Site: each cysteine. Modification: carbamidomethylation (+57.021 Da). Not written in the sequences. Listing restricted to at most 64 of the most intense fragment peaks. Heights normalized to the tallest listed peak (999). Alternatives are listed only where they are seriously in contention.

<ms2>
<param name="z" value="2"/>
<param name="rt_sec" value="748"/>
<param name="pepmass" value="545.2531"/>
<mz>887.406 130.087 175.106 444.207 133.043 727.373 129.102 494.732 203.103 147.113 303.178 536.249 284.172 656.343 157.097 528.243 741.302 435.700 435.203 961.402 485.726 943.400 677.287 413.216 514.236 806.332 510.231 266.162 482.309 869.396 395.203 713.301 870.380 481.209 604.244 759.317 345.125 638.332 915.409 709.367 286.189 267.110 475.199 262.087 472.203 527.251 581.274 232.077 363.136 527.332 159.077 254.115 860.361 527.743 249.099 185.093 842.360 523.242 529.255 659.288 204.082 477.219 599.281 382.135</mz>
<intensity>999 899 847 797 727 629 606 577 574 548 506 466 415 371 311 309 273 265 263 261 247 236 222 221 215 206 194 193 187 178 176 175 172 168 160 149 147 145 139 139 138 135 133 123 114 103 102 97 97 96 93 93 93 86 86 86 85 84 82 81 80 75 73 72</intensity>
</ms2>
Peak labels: 129.102: y1-H2O; 130.087: y1-NH3; 133.043: imm C(cam); 147.113: y1; 175.106: a2; 185.093: b2-H2O; 203.103: b2; 204.082: int. CA-CO; 232.077: int. CA; 249.099: int. EH-H2O; 262.087: int. TC; 266.162: y2-H2O; 267.110: int. EH; 284.172: y2; 345.125: b3-H2O; 363.136: b3; 382.135: int. DEH; 395.203: y3-H2O; 413.216: y3; 435.203: y7-H2O^2; 435.700: y7-NH3^2; 444.207: y7^2; 472.203: b8^2; 475.199: int. CAKD; 485.726: y8-H2O^2; 494.732: y8^2; 510.231: y4-H2O; 528.243: y4; 536.249: precursor-H2O^2; 638.332: y5-H2O; 656.343: y5; 659.288: b6-H2O; 677.287: b6; 709.367: y6-H2O; 727.373: y6; 806.332: b7; 869.396: y7-H2O; 870.380: y7-NH3; 887.406: y7; 943.400: b8
Interpretation: TTCAKDEHK 99%
Calculated mass: 1088.4921 Da; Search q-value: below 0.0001; Source protein: Cystatin kininogen-type domain-containing protein (kng1, A0A8P4KQN8); Protein positions: 287-295; Taxon: Dicentrarchus labrax; Observed mass: 1088.492 Da

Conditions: Sample origin: Dicentrarchus labrax. Conditions of this sample: material: blood serum. The sample was digested using trypsin. Run on Orbitrap Exploris 480.